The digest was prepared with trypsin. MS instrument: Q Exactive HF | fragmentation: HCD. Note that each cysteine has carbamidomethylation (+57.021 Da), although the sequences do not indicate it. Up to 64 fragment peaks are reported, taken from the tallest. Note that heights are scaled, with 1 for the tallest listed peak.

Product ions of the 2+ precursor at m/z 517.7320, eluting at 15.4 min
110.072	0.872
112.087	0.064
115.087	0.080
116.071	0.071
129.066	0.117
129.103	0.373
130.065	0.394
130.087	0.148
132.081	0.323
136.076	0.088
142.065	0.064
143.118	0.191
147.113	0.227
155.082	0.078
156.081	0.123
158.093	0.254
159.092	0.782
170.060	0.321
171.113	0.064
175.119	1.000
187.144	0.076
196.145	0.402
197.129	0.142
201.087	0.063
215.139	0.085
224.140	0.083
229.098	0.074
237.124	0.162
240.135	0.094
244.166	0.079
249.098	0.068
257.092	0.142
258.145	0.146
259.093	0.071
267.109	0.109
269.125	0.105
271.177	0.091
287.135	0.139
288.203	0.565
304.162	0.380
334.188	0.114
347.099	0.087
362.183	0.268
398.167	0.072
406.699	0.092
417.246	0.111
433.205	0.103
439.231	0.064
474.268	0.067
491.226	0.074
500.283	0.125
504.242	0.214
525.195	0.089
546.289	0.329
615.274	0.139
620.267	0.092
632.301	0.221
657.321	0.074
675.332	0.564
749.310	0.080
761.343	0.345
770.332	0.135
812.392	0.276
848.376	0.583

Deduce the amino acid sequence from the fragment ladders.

Precursor neutral mass is 1033.449 Da (m/z 517.7320, charge state 2+).

y series | from C-terminus | start H2O + H+ (19.018):
y1 175.119: +156.101 = R
y2 304.162: +129.043 = E
y3 433.205: +129.043 = E
y4 504.242: +71.037 = A
y5 632.301: +128.059 = Q
y6 761.343: +129.042 = E
y7 848.376: +87.033 = S
Mass difference, last y ion to MH+: 186.08 = W

Matched peptide: WSEQAEER. Calculated mass: 1033.446 Da.

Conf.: secure, 99%
Ion assignments: 175.119: y1, 304.162: y2, 433.205: y3, 504.242: y4, 632.301: y5, 761.343: y6, 848.376: y7, 158.093: y1-NH3, 287.135: y2-NH3, 615.274: y5-NH3, 112.087: immonium R-NH3, 159.092: immonium W